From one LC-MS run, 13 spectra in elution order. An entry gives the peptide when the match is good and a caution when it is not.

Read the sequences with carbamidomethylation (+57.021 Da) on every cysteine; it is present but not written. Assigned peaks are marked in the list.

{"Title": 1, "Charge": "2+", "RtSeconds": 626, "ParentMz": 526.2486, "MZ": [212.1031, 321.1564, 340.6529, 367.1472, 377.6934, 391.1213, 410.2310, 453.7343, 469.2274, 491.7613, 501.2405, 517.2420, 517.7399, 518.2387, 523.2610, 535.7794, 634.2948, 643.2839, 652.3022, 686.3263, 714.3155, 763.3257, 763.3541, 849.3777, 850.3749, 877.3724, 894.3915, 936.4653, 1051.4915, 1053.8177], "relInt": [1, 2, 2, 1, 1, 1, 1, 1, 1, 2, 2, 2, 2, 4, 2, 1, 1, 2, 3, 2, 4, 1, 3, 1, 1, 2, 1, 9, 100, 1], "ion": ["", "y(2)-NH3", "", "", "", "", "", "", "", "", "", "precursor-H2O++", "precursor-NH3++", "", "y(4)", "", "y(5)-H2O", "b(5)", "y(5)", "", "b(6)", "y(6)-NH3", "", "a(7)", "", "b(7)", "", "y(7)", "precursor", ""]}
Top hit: DRQENAYR (confidence 99%)
Calculated mass: 1050.4843 Da | Error: -1.5 ppm

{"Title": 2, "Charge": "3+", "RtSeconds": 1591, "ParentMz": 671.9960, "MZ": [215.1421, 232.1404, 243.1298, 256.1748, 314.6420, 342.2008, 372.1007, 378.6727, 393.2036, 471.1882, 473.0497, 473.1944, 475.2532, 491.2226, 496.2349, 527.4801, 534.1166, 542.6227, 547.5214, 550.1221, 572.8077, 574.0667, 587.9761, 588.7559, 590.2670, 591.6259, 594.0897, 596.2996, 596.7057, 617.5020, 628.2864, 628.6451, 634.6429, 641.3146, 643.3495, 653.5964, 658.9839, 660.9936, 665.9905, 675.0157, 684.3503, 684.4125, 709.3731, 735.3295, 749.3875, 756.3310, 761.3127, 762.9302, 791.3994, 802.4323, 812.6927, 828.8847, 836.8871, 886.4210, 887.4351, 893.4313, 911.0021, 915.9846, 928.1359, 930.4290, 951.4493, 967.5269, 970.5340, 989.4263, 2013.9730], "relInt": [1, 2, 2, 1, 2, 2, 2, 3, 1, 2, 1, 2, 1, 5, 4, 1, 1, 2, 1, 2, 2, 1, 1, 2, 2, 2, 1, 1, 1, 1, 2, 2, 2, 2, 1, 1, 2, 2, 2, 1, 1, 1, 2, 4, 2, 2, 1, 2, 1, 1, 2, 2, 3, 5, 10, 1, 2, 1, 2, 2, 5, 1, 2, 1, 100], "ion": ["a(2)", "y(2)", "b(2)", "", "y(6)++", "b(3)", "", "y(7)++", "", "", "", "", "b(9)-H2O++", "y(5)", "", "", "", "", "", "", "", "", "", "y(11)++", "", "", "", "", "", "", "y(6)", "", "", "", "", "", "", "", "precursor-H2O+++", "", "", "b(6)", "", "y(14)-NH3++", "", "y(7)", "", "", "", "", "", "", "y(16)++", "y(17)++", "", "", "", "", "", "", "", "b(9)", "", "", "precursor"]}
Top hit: LEVSVRPGEGFSQHGSDGR (confidence 99%)
Calculated mass: 2012.9664 Da | Error: -0.1 ppm

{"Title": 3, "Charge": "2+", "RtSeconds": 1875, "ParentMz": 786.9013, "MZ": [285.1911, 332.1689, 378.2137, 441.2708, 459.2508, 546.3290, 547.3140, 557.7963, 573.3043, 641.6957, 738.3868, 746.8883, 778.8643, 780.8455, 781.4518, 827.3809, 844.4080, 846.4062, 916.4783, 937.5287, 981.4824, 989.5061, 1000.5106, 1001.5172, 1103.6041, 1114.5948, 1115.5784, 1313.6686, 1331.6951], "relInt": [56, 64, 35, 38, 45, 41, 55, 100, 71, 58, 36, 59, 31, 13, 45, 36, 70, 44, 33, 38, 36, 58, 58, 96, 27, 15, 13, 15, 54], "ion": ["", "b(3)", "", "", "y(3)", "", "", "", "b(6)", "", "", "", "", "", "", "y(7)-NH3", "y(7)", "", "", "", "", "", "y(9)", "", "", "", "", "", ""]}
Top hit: M(+15.99)IAGALGVQAGEFHR (confidence 90%)
Calculated mass: 1571.7878 Da | Error: +0.1 ppm

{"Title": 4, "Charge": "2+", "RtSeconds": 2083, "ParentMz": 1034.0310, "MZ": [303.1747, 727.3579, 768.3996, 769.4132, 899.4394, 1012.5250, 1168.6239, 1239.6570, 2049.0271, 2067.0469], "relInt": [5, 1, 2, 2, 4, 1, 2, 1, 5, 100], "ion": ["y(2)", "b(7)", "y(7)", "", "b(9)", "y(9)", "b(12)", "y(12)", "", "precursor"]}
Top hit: VGFTNAHTAGVIMPGPVDQR (confidence 90%)
Calculated mass: 2066.0367 Da | Error: +5.2 ppm

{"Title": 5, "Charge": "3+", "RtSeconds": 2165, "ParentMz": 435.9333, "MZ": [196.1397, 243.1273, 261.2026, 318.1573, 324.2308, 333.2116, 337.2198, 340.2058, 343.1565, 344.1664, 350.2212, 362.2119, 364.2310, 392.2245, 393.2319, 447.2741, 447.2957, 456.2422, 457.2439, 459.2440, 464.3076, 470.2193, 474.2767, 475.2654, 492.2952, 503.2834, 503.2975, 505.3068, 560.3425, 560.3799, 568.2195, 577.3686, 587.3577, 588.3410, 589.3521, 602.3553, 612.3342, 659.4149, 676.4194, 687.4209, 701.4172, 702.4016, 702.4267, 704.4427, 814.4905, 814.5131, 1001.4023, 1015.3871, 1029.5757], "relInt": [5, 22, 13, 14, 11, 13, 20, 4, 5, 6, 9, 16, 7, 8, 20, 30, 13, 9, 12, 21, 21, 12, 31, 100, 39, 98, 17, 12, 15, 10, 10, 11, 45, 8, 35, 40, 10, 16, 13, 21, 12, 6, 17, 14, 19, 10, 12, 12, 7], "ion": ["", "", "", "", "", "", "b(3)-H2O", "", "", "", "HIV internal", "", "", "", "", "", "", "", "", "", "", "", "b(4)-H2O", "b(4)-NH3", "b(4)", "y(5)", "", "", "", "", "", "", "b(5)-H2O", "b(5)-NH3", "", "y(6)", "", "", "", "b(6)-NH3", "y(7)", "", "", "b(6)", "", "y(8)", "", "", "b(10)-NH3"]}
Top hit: QLLHIVVGGELK (confidence 90%)
Calculated mass: 1304.7816 Da | Error: -2.7 ppm

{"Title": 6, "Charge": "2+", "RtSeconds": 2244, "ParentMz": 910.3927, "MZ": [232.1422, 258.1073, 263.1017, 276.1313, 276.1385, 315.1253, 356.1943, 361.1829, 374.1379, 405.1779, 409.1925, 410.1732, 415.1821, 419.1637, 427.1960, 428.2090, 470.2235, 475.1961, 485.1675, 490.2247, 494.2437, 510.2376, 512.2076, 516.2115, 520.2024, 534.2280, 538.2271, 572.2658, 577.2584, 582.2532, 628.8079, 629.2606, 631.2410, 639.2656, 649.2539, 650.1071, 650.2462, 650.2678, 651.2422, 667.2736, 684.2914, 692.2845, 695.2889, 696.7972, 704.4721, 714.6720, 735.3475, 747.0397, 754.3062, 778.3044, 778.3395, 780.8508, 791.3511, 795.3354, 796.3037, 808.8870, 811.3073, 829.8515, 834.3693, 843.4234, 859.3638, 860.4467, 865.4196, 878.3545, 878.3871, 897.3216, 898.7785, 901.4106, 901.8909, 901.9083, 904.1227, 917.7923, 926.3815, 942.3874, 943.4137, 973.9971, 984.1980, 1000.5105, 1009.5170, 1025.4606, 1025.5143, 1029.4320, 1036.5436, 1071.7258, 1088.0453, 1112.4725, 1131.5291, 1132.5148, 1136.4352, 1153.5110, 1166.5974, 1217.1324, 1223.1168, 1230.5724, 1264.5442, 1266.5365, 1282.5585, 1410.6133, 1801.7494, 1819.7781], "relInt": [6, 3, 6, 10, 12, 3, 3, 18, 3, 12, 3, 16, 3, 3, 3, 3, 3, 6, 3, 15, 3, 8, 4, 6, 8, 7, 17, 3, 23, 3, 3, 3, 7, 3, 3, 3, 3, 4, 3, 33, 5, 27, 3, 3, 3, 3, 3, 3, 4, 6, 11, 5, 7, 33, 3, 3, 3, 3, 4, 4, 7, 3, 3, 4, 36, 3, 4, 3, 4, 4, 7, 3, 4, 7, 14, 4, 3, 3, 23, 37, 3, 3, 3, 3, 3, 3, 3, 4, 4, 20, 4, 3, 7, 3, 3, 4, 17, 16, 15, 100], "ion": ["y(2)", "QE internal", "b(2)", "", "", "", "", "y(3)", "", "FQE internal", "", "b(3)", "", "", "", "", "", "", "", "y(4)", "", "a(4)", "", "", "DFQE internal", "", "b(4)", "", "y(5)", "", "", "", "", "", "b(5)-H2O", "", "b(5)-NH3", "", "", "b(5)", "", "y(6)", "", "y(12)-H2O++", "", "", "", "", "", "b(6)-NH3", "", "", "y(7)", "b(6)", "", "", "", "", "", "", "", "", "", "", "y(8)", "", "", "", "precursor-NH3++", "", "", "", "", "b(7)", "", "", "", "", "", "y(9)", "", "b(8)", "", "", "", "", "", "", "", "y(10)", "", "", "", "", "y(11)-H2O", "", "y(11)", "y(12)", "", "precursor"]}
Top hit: FDFQEQFSVDSEEGR (confidence 99%)
Calculated mass: 1818.7697 Da | Error: +0.6 ppm

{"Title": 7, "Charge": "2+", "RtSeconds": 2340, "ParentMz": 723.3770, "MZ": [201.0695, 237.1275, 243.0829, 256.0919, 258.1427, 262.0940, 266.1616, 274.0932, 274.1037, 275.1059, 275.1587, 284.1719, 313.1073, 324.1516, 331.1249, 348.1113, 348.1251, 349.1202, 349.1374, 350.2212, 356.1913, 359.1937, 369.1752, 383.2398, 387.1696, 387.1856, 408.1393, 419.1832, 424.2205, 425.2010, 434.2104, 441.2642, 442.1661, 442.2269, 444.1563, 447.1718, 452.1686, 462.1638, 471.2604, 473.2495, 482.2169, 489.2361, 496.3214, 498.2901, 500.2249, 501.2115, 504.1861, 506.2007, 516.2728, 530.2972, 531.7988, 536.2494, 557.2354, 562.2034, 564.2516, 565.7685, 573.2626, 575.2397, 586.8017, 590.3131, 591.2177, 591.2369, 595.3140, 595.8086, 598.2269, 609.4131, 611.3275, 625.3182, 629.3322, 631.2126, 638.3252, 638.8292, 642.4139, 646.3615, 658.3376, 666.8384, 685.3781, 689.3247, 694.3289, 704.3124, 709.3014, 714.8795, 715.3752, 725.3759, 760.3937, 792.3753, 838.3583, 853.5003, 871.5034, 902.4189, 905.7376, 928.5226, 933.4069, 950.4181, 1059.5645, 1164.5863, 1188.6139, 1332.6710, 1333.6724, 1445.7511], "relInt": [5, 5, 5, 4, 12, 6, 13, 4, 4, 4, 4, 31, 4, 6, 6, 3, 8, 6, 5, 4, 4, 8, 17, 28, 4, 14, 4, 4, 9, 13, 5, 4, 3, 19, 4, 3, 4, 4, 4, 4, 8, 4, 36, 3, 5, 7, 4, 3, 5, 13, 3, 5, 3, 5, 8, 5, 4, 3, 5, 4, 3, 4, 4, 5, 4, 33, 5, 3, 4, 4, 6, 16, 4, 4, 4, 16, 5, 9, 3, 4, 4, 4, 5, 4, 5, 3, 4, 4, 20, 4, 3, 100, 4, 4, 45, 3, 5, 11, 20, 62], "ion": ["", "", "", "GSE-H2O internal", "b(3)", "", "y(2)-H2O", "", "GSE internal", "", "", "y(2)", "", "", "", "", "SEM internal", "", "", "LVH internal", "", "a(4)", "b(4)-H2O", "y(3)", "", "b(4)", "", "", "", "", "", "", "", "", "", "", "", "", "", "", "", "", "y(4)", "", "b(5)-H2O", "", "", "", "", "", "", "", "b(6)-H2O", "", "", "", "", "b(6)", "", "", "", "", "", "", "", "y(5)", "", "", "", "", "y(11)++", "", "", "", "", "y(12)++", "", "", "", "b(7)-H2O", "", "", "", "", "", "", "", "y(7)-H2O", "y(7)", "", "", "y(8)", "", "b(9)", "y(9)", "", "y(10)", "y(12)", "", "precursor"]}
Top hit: IGSEMGFDLLVHK (confidence 99%)
Calculated mass: 1444.7384 Da | Error: +0.7 ppm

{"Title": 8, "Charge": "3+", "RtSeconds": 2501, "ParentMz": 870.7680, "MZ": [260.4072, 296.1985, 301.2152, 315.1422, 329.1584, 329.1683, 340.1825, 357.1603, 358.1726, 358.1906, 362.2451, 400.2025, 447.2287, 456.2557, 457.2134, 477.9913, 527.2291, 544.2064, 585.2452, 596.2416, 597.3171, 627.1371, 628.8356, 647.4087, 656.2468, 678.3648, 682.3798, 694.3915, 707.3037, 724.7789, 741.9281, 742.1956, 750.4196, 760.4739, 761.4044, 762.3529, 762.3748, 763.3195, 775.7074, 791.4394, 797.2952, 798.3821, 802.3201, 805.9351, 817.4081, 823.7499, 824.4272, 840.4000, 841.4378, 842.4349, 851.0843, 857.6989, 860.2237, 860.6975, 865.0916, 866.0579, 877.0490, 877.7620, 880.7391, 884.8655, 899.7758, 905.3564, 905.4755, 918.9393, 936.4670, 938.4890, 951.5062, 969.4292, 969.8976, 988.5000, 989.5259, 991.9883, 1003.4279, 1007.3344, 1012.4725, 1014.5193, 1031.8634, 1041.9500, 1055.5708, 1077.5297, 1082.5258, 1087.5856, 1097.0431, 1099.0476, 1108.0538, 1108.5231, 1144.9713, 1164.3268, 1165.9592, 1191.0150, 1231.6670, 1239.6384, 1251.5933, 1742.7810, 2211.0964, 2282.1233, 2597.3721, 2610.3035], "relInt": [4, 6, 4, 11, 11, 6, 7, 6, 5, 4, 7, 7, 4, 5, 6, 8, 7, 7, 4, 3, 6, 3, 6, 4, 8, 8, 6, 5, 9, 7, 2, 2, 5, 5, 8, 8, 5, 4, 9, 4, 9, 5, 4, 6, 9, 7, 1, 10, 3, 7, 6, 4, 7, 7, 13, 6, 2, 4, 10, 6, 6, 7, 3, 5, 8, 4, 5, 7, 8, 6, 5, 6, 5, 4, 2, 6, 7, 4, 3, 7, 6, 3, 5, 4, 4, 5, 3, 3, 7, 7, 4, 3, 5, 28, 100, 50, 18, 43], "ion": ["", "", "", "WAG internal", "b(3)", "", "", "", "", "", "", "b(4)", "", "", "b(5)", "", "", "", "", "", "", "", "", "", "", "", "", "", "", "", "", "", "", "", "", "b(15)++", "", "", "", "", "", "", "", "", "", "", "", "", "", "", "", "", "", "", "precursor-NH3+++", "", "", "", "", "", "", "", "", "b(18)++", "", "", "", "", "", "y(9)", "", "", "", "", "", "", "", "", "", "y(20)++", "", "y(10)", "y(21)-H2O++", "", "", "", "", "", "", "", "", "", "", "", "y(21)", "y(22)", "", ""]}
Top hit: AAWAGSEEAEATVHLVDVQAELASR (confidence 90%)
Calculated mass: 2609.2722 Da | Error: +3.8 ppm

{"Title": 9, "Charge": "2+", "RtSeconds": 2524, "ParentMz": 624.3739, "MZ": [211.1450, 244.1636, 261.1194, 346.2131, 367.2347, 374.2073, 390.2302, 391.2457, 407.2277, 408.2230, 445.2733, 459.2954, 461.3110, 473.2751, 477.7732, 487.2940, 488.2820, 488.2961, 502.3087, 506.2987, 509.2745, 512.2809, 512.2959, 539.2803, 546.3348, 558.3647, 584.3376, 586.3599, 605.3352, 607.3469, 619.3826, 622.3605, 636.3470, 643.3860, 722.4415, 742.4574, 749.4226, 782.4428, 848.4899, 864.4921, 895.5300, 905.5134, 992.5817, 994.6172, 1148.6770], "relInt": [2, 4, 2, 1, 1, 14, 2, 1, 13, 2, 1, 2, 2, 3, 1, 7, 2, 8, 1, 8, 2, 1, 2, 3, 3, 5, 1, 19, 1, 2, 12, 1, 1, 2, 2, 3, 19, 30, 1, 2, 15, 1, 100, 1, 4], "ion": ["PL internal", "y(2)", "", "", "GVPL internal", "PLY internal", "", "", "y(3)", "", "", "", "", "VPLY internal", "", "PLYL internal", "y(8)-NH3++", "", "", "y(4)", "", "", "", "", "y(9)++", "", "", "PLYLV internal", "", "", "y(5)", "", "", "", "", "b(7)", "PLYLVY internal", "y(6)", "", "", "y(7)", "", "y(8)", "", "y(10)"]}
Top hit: VGVPLYLVYPK (confidence 99%)
Calculated mass: 1246.7325 Da | Error: +0.6 ppm

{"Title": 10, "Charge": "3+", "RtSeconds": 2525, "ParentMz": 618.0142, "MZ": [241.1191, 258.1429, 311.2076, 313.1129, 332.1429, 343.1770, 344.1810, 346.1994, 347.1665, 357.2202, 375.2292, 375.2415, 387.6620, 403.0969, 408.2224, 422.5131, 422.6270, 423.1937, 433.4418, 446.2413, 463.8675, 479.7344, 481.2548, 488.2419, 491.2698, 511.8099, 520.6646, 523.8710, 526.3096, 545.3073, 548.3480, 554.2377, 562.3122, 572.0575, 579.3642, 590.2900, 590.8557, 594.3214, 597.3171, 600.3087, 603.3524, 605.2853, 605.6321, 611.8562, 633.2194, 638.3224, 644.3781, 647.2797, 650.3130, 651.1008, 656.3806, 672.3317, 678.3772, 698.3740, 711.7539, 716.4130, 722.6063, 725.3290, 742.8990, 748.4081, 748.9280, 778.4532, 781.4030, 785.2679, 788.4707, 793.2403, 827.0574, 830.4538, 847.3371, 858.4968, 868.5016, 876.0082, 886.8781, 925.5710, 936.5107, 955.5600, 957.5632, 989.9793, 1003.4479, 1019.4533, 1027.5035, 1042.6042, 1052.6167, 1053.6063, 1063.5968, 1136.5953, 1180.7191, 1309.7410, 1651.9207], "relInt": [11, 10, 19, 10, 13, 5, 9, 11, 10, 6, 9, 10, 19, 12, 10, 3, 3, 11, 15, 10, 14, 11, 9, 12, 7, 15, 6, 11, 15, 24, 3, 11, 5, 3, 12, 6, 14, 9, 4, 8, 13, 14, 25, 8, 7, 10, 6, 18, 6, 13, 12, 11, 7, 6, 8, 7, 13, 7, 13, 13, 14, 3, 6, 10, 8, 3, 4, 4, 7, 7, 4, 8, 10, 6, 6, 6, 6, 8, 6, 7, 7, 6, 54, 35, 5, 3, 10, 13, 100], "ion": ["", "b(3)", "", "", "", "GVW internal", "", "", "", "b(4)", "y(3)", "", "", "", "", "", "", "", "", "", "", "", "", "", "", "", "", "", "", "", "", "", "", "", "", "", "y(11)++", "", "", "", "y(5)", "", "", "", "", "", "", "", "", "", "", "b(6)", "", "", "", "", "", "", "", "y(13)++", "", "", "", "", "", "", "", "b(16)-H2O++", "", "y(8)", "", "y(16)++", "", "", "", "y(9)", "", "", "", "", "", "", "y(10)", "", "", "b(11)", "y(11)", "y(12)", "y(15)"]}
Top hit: TVGVWEKPPAALLDSLR (confidence 99%)
Calculated mass: 1851.0254 Da | Error: -2.5 ppm

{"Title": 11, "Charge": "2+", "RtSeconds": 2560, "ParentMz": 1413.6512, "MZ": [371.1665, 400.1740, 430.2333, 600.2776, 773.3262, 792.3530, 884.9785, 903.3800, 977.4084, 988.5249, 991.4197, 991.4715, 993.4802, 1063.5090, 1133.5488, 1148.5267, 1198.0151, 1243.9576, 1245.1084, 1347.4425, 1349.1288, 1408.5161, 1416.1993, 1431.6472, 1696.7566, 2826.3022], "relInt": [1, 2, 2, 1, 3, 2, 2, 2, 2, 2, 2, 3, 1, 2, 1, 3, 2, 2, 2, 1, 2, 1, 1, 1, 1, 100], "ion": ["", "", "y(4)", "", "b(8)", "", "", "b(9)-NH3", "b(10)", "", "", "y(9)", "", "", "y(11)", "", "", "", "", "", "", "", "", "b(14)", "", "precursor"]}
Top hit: NDMGGQAVFGPDLEYVAAPDYSVDPAK (confidence 60%) / none of these (confidence 40%)

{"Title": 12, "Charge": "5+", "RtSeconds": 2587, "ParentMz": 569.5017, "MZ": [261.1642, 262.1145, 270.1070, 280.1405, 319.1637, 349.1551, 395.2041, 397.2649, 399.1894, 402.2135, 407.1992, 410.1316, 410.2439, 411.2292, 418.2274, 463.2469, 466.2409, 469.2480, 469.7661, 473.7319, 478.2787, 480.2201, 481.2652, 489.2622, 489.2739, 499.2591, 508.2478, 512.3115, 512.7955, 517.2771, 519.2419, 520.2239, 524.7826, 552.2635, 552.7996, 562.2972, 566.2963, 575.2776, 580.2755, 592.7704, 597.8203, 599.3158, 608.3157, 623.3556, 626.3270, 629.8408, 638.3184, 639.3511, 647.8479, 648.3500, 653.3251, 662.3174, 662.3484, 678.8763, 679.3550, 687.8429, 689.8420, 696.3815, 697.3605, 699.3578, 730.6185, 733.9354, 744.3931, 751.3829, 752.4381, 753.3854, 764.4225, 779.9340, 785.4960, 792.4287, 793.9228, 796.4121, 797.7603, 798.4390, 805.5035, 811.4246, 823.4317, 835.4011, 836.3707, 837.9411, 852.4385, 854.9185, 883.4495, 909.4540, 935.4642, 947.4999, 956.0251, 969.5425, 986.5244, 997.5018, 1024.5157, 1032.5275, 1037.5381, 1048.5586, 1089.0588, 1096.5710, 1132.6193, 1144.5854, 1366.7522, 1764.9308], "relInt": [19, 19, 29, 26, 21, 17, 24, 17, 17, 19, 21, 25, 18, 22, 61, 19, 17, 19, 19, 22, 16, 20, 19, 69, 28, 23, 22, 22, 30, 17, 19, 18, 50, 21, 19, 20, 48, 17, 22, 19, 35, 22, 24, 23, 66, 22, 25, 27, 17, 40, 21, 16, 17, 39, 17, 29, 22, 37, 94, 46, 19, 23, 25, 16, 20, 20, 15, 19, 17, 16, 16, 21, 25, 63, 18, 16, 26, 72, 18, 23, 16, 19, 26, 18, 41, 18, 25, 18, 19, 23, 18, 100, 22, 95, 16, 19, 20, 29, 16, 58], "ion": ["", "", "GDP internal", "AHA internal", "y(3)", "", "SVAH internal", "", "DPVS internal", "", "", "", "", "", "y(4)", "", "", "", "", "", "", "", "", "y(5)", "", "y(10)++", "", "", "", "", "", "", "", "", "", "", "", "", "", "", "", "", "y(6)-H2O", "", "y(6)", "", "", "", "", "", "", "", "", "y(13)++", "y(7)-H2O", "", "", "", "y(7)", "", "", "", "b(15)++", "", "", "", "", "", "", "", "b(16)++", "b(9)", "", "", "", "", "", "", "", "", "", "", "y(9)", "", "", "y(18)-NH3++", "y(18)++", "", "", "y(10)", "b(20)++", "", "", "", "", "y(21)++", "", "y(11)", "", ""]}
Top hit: LVAGDPVSGHRPSVDVLFNSVAHAVGDK (confidence 99%)
Calculated mass: 2842.4726 Da | Error: -0.2 ppm

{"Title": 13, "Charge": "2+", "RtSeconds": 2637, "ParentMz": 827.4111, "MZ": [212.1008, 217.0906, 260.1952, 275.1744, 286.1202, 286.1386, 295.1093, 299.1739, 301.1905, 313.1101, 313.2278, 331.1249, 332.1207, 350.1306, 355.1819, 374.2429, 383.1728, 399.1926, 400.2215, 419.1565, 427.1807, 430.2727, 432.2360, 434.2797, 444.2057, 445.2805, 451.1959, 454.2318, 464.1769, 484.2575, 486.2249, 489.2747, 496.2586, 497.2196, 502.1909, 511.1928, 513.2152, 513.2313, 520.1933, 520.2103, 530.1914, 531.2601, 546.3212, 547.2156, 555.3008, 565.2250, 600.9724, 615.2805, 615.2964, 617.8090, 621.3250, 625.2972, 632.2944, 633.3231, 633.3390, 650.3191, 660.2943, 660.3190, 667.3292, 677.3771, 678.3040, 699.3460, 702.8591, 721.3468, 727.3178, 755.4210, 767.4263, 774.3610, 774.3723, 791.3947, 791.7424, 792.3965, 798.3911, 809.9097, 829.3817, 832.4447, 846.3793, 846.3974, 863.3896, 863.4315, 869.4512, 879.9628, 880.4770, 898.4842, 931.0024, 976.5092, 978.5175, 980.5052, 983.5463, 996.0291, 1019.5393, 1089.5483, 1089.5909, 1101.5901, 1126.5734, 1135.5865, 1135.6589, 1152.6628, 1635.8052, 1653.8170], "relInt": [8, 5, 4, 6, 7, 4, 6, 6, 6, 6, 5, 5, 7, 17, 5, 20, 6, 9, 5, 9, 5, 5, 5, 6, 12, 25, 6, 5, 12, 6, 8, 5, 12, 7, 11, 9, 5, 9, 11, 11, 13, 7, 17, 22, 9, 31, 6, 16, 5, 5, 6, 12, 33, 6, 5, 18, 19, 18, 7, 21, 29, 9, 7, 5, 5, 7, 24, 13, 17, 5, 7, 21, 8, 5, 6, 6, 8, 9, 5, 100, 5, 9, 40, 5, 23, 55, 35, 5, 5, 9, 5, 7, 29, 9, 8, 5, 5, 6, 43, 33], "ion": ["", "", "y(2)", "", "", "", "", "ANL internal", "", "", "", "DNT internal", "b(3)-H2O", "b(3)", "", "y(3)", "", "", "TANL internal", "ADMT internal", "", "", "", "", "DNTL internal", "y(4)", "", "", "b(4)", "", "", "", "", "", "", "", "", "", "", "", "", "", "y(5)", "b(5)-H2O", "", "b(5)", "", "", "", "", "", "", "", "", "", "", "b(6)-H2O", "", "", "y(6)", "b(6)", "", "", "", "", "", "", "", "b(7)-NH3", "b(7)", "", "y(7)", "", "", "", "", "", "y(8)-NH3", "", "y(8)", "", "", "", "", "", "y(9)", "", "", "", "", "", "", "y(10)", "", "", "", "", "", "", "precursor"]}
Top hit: FSDNTLLADMTANLK (confidence 99%)
Calculated mass: 1652.8080 Da | Error: -0.2 ppm

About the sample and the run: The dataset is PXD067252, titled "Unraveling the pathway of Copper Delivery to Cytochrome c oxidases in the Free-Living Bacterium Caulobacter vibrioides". Sample: Caulobacter vibrioides NA1000. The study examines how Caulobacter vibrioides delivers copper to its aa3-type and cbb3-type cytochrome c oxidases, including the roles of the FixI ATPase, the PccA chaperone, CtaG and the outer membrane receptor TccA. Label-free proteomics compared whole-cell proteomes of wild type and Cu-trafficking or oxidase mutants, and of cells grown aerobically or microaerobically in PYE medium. Conditions of this sample: strain: NA1000; material: whole cells. Digestion: trypsin. Tandem mass spectra were obtained on timsTOF Pro.